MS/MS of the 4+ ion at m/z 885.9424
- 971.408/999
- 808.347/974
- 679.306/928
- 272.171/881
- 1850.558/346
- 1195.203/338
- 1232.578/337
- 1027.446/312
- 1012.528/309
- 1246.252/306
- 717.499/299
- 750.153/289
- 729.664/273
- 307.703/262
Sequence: AFNNLGAHLQAQTPLSHLILDESVYEDYEPR
How sure: 60%
Peaks accounted for:
ion	m/z
y2	272.17
y5	679.31
y6	808.35
y7	971.41

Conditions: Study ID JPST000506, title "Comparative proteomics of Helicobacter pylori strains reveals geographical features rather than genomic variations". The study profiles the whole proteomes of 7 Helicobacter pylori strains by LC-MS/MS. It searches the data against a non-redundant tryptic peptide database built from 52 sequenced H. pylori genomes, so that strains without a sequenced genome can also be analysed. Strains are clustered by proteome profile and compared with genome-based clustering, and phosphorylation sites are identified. The sample: organism: Helicobacter pylori. Digested with trypsin.